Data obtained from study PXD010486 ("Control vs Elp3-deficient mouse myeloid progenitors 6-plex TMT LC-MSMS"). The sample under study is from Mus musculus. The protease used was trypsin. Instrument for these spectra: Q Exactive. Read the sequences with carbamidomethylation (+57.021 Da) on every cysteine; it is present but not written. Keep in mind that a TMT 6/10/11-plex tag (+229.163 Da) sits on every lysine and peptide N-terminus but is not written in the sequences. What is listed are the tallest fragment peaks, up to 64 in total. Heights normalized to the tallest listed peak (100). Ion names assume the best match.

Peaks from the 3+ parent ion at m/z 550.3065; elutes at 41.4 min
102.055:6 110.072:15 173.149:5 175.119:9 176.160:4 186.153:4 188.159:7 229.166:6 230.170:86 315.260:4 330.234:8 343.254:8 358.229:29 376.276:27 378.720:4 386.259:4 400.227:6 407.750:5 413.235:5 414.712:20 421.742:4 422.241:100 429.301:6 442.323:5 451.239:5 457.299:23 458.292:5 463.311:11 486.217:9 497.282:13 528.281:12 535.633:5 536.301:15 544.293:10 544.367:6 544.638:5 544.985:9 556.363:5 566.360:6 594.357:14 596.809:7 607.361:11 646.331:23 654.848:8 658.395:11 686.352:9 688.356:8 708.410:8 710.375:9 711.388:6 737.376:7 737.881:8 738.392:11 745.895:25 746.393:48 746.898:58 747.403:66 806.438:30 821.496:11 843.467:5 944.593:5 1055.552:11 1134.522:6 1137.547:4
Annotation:
ion	m/z
immonium H	110.072
whole tag	230.170
a1	330.234
b1	358.229
y1	376.276
b5^2	414.712
a2	429.301
b2	457.299
y2	463.311
y8^2	528.281
a3	566.360
b3	594.357
y9^2	596.809
y6	821.496
y8	1055.552
Proposed sequence: QVHPDTGISSK, carrying a sodium ion in place of a proton (+21.982 Da) at an undetermined site
Match probability: 90%
Not ruled out: none